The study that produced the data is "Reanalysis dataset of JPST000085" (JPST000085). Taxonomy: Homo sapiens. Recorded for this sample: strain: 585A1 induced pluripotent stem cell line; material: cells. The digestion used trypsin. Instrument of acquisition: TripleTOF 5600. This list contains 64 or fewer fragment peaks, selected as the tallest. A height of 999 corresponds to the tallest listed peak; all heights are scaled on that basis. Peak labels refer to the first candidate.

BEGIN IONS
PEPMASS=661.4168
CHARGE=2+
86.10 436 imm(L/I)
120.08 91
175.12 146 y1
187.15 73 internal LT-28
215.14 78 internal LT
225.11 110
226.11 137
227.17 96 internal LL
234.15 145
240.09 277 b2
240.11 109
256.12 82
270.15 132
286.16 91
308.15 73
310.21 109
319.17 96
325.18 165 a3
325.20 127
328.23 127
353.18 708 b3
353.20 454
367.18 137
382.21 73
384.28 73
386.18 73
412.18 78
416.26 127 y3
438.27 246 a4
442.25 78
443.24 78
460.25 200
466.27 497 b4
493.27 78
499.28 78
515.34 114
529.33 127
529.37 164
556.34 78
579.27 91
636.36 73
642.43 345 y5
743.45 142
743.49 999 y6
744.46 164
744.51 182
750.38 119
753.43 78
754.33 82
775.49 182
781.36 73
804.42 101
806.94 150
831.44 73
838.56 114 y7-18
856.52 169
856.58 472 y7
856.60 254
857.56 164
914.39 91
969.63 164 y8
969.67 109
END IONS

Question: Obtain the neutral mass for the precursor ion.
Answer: Evaluating 2 × (m/z − 1.00728) gives 1320.819 Da.

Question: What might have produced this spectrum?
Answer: (-17.03)-QQLLLTLLLQR (secure)

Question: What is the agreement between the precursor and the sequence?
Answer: Computed m/z 661.4137, giving +4.6 ppm error.

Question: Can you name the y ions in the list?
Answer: y1, y3, y5, y6, y7 and y8.